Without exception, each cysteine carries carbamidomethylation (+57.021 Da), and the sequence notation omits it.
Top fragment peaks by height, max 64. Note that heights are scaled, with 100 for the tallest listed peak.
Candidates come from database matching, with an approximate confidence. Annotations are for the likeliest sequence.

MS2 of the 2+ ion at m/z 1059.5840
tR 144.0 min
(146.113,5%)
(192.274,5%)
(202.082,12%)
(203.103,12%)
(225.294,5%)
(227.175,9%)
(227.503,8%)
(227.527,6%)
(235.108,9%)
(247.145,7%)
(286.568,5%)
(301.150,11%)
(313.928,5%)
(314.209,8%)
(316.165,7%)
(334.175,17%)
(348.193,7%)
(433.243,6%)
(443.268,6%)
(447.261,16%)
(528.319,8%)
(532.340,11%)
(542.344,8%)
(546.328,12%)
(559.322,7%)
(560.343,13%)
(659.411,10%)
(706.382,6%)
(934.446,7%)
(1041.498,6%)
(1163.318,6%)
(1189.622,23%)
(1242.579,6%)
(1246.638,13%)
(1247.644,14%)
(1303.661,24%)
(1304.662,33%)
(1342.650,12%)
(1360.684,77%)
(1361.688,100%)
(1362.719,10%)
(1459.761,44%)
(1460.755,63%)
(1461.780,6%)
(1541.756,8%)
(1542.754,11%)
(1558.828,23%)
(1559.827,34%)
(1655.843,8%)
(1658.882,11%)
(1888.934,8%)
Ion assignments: 1361.69 -> y14 iso1; 1360.68 -> y14; 1460.76 -> y15 iso1; 1459.76 -> y15; 1559.83 -> b16; 1304.66 -> y13 iso1; 1303.66 -> y13; 1558.83 -> y16; 1189.62 -> y11; 334.18 -> internal SFV; 447.26 -> internal LSFV; 1247.64 -> y12 iso1; 560.34 -> b5; 1246.64 -> y12; 659.41 -> b6; 227.18 -> b2; 235.11 -> internal SF; 314.21 -> b3; 316.17 -> internal SFV-H2O; 247.15 -> internal FV; 348.19 -> internal LSF; 559.32 -> y5; 443.27 -> b4-H2O; 706.38 -> y6; 433.24 -> internal SFVV
Candidates, best first:
- LLSFVVVGGGPTGVEFAAELR: very strong
Mods: none | Elemental formula: C98H156N24O28 | Calculated mass: 2117.1521 Da | Matched intensity: 73% | Cleavages seen: 10 of 20 | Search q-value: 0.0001 | Species: Saccharomyces cerevisiae | Observed mass: 2117.153 Da

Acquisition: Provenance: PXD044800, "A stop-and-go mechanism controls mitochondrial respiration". Biological source: Saccharomyces cerevisiae. Sample details: material: mitochondria. The enzyme used for digestion was trypsin. Analysis was carried out on Orbitrap Exploris 480.